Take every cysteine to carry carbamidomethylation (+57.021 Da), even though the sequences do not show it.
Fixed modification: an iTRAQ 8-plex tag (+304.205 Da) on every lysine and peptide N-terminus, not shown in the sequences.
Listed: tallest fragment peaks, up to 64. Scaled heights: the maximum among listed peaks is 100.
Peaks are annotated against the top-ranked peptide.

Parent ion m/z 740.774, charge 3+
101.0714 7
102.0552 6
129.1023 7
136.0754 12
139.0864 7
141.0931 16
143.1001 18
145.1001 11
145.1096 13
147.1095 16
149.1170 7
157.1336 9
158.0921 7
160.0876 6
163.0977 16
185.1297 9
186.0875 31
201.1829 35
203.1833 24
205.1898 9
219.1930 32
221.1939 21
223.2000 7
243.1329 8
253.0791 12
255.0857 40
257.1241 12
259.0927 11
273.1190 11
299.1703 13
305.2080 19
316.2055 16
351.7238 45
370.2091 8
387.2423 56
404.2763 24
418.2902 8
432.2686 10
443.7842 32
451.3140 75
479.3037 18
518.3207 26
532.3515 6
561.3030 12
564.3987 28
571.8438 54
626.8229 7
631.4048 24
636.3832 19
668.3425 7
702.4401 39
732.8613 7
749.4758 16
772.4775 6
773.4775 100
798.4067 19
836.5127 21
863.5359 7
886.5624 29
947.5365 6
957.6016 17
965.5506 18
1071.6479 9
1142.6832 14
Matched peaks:
773.4775: b(5)+
451.3140: y(1)+
702.4401: b(4)+
886.5624: b(6)+
564.3987: y(2)+
518.3207: b(2)+
404.2763: b(1)+
631.4048: b(3)+
836.5127: y(5)+
305.2080: whole tag
965.5506: y(6)+
957.6016: b(7)+
749.4758: y(4)+
1142.6832: b(9)+
299.1703: internal NIA
257.1241: internal ANA
273.1190: internal SGQ
1071.6479: b(8)+
370.2091: internal NIAA
101.0714: imm. Q
947.5365: y(6)-H2O+
102.0552: imm. E
Best match: VNIAAIANAIESGQLK
Reliability: near certain, 99%
Elemental formula: C84[13C]14H170N26[15N]2O29
Share of listed intensity explained: 42%
Cleavages seen: 14 of 15
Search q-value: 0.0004
Source protein: Phosphoglucomutase/phosphomannomutase (MAE_44300, B0JTE9)
Protein's organism: Microcystis aeruginosa
Observed mass: 2219.300 Da

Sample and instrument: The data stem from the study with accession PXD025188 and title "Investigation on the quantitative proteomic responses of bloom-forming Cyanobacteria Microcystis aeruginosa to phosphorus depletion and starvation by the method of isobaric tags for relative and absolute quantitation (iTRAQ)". Material from Microcystis aeruginosa was analysed. Proteins were proteolysed with trypsin. The peptide ions were fragmented by HCD; the mass spectrometer was Q Exactive HF.